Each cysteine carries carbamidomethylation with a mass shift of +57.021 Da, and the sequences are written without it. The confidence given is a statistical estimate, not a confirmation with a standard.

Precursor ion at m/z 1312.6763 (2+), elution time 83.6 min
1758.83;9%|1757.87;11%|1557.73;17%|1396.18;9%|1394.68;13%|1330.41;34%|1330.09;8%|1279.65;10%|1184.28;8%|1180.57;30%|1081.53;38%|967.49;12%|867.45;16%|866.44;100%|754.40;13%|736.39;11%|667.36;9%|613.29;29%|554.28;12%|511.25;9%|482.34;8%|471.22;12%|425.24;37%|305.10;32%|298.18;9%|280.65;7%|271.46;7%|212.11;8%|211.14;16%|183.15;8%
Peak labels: 866.44 (y(9)), 1081.53 (y(11)), 425.24 (internal PLVD), 1180.57 (y(12)), 613.29 (y(6)), 1557.73 (y(15)), 211.14 (internal PL), 1394.68 (y(14)), 754.40 (b(7)), 967.49 (y(10)), 471.22 (y(4)), 554.28 (internal PLVDE), 736.39 (b(7)-H2O), 1757.87 (y(17)), 1279.65 (y(13)), 298.18 (b(3)), 667.36 (internal PLVDEL), 511.25 (internal PGVAAD), 183.15 (internal PL-CO)
Sequence: LSPLVDELSLYDVVNTPGVAADLSH
ID confidence: firm
Not ruled out: n/a
Precursor error: -0.0 ppm; Intensity explained: 73%; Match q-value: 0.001; Protein match: Malate dehydrogenase (SMACR_07106, A0A8S8ZPP0); Position in protein: 23-47; Neutral mass: 2623.338 Da; Cleavage: one end was not made by the enzyme

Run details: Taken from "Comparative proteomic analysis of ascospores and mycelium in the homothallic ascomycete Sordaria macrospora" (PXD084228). In terms of species, the sample is from Sordaria macrospora. The sample: genotype: wild type; medium: SWG medium. The proteins were cleaved with trypsin. Fragmentation by HCD; spectra measured on Q Exactive HF.